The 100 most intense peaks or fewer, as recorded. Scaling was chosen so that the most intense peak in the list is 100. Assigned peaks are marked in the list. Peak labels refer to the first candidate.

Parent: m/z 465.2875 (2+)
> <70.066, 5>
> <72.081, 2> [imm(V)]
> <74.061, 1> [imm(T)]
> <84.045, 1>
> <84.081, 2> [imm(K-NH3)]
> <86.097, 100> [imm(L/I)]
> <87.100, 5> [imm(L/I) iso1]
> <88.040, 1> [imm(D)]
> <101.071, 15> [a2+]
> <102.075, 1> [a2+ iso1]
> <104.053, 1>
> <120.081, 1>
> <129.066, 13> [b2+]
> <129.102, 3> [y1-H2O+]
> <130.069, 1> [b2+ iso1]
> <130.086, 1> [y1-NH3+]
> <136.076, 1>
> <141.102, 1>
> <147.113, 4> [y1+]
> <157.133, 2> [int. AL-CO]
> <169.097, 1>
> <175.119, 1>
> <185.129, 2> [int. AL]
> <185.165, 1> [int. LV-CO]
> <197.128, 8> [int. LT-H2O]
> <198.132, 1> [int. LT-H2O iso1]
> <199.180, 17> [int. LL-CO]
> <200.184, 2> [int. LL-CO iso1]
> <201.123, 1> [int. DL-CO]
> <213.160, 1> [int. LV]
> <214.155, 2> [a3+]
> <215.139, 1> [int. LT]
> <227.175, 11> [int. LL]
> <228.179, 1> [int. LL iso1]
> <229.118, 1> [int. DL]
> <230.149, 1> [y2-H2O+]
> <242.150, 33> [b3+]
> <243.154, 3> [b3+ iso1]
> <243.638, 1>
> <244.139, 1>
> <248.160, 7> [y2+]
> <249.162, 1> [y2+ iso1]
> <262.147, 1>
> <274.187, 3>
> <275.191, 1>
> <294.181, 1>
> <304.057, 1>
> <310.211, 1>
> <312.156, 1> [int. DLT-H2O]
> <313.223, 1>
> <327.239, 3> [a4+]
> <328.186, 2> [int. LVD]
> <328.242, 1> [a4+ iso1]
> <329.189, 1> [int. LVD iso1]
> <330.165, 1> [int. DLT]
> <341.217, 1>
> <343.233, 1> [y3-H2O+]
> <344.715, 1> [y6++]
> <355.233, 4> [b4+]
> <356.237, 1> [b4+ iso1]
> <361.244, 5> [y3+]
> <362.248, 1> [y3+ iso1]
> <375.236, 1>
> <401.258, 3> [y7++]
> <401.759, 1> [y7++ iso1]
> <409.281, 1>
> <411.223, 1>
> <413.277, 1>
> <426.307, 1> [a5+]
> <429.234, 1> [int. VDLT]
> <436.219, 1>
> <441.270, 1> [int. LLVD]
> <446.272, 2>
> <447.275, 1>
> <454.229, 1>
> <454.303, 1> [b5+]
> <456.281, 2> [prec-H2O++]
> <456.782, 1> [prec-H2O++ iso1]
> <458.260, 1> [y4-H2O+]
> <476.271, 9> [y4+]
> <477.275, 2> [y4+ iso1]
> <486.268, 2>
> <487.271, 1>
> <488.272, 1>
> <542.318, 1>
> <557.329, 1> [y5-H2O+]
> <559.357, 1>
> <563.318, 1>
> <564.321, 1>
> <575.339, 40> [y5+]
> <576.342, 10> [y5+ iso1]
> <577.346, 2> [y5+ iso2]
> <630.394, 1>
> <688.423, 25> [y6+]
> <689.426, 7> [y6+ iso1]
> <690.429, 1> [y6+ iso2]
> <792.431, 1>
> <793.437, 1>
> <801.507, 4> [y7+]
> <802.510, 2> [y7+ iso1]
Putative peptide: GALLVDLTK 99%
Calculated mass: 928.5593 Da; Precursor error: +1.2 ppm; Bonds covered: 7 of 8; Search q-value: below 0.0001; Neutral mass: 928.560 Da; Order not fixed by the main ion series: G1-A2

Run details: The sample material stems from Cryptococcus neoformans VNI. The study asks how combined iron and copper exposure changes the cytoplasmic proteome of two clinical isolates of Cryptococcus neoformans var. grubii VNI with high and low pathogenicity. Each isolate was grown in minimal medium with or without 50 µM iron plus 500 µM copper, in four biological replicates, and the conditions were compared by label-free quantitative proteomics. Sample details: strain: clinical isolate 2807 (VNI); material: cytoplasmic protein extract of yeast cells; medium: minimal medium. Proteolysis: trypsin. Spectra from Q Exactive HF.